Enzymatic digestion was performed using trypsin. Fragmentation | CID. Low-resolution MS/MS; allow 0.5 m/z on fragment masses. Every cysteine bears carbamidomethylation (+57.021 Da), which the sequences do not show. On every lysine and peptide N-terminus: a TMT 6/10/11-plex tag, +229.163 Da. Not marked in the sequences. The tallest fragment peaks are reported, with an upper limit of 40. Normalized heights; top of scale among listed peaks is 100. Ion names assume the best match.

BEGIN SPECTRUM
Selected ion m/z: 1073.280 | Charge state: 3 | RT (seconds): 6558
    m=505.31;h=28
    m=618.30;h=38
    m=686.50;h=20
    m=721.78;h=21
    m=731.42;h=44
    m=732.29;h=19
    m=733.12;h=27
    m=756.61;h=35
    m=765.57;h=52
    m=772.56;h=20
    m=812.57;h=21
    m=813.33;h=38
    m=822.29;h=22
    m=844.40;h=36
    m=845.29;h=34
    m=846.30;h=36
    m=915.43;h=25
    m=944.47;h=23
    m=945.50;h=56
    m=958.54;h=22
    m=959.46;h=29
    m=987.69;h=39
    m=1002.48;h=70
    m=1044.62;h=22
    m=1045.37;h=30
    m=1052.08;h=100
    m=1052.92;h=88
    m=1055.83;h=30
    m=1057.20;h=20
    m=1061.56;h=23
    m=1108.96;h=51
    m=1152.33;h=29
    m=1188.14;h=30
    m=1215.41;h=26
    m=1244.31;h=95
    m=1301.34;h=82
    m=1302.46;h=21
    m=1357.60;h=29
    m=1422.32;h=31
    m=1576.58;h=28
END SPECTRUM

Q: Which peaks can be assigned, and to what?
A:
m/z 505.31: y2
m/z 618.30: y3
m/z 731.42: y4
m/z 844.40: y5
m/z 915.43: y6
m/z 1002.48: y7
m/z 686.50: b9 2+
m/z 721.78: b10 2+
m/z 765.57: b11 2+
m/z 822.29: b12 2+
m/z 959.46: b14 2+
m/z 987.69: b15 2+
m/z 1044.62: b17 2+
m/z 1108.96: b19 2+
m/z 1152.33: b20 2+
m/z 1244.31: b22 2+
m/z 1357.60: b24 2+
m/z 732.29: y4 isotope

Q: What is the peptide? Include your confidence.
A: ALKPGEFGLASICNGGGGASALLIEK
Probability: 0.99

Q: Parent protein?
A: Acetyl-CoA acetyltransferase, mitochondrial (Acat1, Q8QZT1), residues 398 to 423.

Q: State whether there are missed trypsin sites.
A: Count: 0.

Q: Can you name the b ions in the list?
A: b9, b10, b11, b12, b14, b15, b17, b19, b20, b22 and b24.